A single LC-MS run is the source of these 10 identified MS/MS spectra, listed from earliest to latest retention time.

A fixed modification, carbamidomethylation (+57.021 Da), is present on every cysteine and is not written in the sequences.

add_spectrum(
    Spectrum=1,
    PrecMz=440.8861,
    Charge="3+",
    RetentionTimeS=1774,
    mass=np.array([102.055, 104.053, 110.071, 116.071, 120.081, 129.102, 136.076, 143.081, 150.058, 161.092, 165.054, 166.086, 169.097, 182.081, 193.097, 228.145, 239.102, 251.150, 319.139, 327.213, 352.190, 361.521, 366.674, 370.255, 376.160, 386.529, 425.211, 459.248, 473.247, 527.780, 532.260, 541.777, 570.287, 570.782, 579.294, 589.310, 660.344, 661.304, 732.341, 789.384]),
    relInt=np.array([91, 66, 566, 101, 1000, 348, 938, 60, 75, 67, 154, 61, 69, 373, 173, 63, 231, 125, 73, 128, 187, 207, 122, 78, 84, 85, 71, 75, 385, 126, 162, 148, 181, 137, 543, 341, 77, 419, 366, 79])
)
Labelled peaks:
y1 +Y: 182.081
y2 +G: 239.102
y3 +H: 376.160
y4 +R: 532.260
y5 +E: 661.304
y6 +A: 732.341
y6²⁺: 366.674
b2 +RA: 228.145
b3 +V: 327.213
b5 +DF: 589.310
b6 +A: 660.344
b7 +E: 789.384
b8²⁺ +R: 473.247
b9²⁺ +H: 541.777
b10²⁺ +G: 570.287
b4-NH3: 425.211
imm E: 102.055
imm H: 110.071
imm F: 120.081
imm Y: 136.076
Peptide: RAVDFAERHGY - very strong, 99%
Molecular formula: C58H85N19O17; Protein match: Large ribosomal subunit protein uL2 (RPL8, P62917)

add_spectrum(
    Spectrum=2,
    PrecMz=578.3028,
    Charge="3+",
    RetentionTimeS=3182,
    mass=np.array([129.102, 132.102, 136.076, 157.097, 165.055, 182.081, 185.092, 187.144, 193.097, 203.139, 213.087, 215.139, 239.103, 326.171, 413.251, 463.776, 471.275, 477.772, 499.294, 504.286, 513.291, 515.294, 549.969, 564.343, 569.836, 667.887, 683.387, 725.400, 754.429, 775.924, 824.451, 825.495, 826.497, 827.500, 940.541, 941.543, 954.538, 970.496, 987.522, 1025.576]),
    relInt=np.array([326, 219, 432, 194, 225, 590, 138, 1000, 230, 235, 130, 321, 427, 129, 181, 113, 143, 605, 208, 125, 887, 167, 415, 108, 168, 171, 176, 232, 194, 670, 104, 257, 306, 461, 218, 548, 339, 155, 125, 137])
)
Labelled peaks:
y1 +Y: 182.081
y2 +G: 239.103
b5: 515.294
b7 +PA: 683.387
b8 +A: 754.429
b10 +SE: 970.496
imm Y: 136.076
Peptide: GRLTSPAASEKPDLAGY - strong, 90%
Molecular formula: C75H121N21O26; Protein match: G-protein-signaling modulator 1 (GPSM1, Q86YR5)

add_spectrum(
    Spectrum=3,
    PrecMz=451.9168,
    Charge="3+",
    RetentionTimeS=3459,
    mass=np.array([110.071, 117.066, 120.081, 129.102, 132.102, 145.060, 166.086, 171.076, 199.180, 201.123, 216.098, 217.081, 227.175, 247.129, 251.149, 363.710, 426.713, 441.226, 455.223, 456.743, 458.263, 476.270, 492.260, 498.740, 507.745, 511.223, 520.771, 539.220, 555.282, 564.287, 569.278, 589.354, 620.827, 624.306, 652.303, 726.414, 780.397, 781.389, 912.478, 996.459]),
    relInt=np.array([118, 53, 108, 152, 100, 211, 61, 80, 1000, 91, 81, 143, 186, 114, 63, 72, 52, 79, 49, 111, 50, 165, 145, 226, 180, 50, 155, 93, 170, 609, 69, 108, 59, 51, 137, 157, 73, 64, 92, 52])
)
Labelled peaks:
y1 +L: 132.102
y2 +D: 247.129
y4 +KT: 476.270
y5 +L: 589.354
y6 +H: 726.414
y6²⁺: 363.710
y8 +GE: 912.478
y8²⁺: 456.743
y9²⁺ +A: 492.260
y10²⁺ +G: 520.771
y11²⁺ +S: 564.287
y12²⁺ +L: 620.827
b2 +LL: 227.175
y4-H2O: 458.263
y11-H2O²⁺: 555.282
a2: 199.180
internal SG-CO: 117.066
internal SG: 145.060
internal LS: 201.123
internal SGA: 216.098
internal TD: 217.081
internal HL: 251.149
imm H: 110.071
Peptide: LLSGAGEHLKTDL - very strong, 99%
Molecular formula: C59H100N16O20; Protein match: Myosin-9 (MYH9, P35579)

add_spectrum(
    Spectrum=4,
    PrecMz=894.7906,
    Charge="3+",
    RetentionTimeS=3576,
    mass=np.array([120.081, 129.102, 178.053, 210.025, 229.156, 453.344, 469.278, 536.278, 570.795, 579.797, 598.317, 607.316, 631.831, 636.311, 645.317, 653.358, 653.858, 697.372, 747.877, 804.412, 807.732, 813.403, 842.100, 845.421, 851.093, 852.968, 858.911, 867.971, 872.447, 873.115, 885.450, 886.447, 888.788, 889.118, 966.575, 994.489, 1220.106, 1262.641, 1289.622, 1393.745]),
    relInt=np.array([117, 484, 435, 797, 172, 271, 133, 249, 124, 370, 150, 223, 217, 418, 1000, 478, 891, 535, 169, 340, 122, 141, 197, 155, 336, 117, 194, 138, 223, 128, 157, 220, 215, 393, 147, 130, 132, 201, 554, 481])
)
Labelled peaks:
y4: 469.278
y9: 966.575
y13: 1393.745
y13²⁺: 697.372
b2²⁺ +KK: 129.102
b7: 872.447
b9²⁺ +QA: 536.278
b10²⁺ +S: 579.797
b11 +M: 1289.622
b11²⁺: 645.317
b15²⁺: 858.911
b10-H2O²⁺: 570.795
b11-H2O²⁺: 636.311
parent-H2O³⁺: 888.788
parent-NH3³⁺: 889.118
Peptide: KKERNTDQASMPDNTAAQKVSHLL - strong, 90%
Molecular formula: C111H188N36O39S; Protein match: Myosin-9 (MYH9, P35579)

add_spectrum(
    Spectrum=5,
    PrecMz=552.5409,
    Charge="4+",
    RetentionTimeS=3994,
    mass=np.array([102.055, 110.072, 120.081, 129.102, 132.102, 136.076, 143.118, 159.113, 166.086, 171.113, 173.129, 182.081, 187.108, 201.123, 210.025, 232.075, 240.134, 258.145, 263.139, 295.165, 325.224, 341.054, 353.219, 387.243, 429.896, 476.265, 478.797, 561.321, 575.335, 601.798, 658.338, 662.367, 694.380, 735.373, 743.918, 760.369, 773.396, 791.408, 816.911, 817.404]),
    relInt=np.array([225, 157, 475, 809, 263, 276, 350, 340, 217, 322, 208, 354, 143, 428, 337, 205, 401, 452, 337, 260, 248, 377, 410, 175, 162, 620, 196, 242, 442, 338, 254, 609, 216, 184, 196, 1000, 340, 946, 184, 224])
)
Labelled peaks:
y1 +L: 132.102
y2 +M: 263.139
y4 +GR: 476.265
y5 +V: 575.335
b13²⁺: 760.369
b14²⁺ +L: 816.911
imm E: 102.055
Peptide: RECKRTQGVSTTDLVGRML - strong, 90%
Molecular formula: C89H159N31O30S2; Protein match: Ethanolamine-phosphate cytidylyltransferase (PCYT2, Q99447)

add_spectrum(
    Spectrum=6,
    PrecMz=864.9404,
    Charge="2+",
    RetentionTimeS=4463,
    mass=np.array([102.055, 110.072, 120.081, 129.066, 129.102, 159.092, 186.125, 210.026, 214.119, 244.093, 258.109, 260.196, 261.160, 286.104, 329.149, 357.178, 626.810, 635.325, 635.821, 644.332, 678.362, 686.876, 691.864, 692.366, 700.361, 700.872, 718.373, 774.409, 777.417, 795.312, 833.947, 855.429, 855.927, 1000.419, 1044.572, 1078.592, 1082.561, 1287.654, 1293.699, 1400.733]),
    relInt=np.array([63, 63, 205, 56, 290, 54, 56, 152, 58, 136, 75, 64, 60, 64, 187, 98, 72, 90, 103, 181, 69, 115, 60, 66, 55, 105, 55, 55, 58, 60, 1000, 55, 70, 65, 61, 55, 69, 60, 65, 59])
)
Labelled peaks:
y2 +FY: 329.149
b7: 718.373
b10 +INV: 1044.572
b12 +NE: 1287.654
b12²⁺: 644.332
b13 +I: 1400.733
b13²⁺: 700.872
b14²⁺ +F: 774.409
b3-H2O: 286.104
b7-H2O: 700.361
b12-H2O²⁺: 635.325
b12-NH3²⁺: 635.821
b13-H2O²⁺: 691.864
b13-NH3²⁺: 692.366
a1: 102.055
internal NEI: 357.178
imm F: 120.081
Peptide: ESSAKSKINVNEIFY - strong, 90%
Molecular formula: C77H121N19O26

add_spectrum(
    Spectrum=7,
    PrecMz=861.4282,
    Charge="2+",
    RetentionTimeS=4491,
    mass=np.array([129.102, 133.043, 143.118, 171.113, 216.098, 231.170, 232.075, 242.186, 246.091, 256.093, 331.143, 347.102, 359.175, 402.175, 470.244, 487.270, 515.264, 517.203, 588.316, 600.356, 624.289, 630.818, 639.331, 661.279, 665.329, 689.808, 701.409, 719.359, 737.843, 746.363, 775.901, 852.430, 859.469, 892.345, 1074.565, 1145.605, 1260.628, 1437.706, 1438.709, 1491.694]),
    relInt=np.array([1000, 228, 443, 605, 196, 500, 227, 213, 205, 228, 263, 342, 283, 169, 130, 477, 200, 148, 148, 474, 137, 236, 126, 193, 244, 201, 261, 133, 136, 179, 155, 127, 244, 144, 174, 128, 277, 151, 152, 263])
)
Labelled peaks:
y2 +VL: 231.170
b2 +IK: 242.186
b4 +NM: 487.270
b5 +I: 600.356
b6 +T: 701.409
b8 +GT: 859.469
b10 +SQ: 1074.565
b11 +A: 1145.605
b12 +D: 1260.628
b12²⁺: 630.818
b14 +CA: 1491.694
b4-NH3: 470.244
b14-NH3²⁺: 737.843
parent-H2O²⁺: 852.430
internal CAV: 331.143
internal ADC: 347.102
internal NMI: 359.175
imm C(cam): 133.043
Peptide: IKNMITGTSQADCAVL - very strong, 98%
Molecular formula: C71H124N20O25S2

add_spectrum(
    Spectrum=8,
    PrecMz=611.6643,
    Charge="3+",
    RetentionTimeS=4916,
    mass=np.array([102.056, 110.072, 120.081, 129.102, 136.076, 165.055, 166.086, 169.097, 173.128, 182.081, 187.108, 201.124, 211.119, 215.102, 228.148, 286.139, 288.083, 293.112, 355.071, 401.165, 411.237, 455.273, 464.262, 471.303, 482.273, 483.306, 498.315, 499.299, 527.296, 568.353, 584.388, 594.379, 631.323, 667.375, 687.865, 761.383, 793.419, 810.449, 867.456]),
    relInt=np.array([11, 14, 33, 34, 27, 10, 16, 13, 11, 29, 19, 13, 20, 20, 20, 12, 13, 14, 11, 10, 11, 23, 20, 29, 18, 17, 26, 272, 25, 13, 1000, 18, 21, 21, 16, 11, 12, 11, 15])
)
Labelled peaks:
y1 +F: 166.086
y7: 793.419
y12²⁺: 667.375
y16²⁺: 867.456
b2 +VD: 215.102
a2: 187.108
imm F: 120.081
Peptide: VDDGLISLQVKQKGADF - strong, 90%
Molecular formula: C81H133N21O27; Protein match: Pyruvate kinase PKM (PKM, P14618)

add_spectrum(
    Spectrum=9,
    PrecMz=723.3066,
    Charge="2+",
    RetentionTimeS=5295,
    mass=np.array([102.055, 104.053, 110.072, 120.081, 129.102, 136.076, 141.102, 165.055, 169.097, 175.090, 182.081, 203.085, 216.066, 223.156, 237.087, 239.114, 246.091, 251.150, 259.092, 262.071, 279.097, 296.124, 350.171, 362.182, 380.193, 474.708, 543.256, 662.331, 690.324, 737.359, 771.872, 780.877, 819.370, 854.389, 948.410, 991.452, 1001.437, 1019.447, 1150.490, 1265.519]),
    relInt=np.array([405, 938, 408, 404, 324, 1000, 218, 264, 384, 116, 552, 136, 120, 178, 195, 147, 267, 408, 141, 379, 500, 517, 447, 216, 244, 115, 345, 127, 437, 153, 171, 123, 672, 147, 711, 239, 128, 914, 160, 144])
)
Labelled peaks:
y1 +Y: 182.081
y2 +N: 296.124
b2 +HL: 251.150
b3 +E: 380.193
b4 +Y: 543.256
b5 +F: 690.324
b6 +E: 819.370
b7 +E: 948.410
b7²⁺: 474.708
b8 +A: 1019.447
b9 +M: 1150.490
y2-NH3: 279.097
b3-H2O: 362.182
b8-H2O: 1001.437
a2: 223.156
a5: 662.331
a8: 991.452
internal AM-CO: 175.090
internal AM: 203.085
internal MN: 246.091
internal EE: 259.092
imm E: 102.055
imm M: 104.053
imm H: 110.072
imm F: 120.081
imm Y: 136.076
Peptide: HLEYFEEAMNY - very strong, 99%
Molecular formula: C66H88N14O21S; Protein match: Acyl-coenzyme A thioesterase 2, mitochondrial (ACOT2, P49753)

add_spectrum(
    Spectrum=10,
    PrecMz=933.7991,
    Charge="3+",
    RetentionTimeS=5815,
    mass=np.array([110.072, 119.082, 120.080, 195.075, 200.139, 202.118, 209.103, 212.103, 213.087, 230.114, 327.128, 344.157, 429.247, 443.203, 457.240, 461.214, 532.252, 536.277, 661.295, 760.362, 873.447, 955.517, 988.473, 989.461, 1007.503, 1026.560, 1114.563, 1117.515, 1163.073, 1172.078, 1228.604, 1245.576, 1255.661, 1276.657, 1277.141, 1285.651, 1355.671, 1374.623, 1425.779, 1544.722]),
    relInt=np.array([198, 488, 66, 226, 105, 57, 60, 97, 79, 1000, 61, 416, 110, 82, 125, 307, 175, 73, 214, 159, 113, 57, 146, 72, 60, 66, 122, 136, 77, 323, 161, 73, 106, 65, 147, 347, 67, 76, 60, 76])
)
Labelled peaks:
y4: 461.214
y5 +A: 532.252
y6 +E: 661.295
y7 +V: 760.362
y8 +L: 873.447
y9 +D: 988.473
y10 +E: 1117.515
y11 +Q: 1245.576
y12 +E: 1374.623
y14 +GL: 1544.722
y18²⁺: 1007.503
y20²⁺ +TL: 1114.563
y21²⁺ +D: 1172.078
y23²⁺ +NI: 1285.651
b2 +TQ: 230.114
b3 +N: 344.157
b4 +I: 457.240
b9²⁺: 536.277
b11 +IA: 1255.661
b13 +GL: 1425.779
y4-H2O: 443.203
y21-H2O²⁺: 1163.073
b2-H2O: 212.103
b2-NH3: 213.087
b3-NH3: 327.128
a2: 202.118
a4: 429.247
internal AH: 209.103
imm H: 110.072
imm F: 120.080
Peptide: TQNIDTLERIAGLEQEDLVEAHGTF - very strong, 99%
Molecular formula: C120H191N33O44; Protein match: NAD-dependent protein deacetylase sirtuin-2 (SIRT2, Q8IXJ6)

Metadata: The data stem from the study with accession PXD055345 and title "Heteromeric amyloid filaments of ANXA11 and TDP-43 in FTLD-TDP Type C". The sample originates from Homo sapiens. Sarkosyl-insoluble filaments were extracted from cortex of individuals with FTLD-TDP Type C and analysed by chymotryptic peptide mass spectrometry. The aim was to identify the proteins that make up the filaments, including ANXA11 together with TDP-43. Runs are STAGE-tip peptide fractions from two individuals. Experimental condition: material: prefrontal cortex, sarkosyl-insoluble filament extract; clinical group: FTLD-TDP type C; extract: sarkosyl-insoluble, chymotrypsin digest; fraction: 3. Protease for the digest: chymotrypsin. The measurements used Q Exactive Plus as the mass spectrometer and HCD for fragmentation.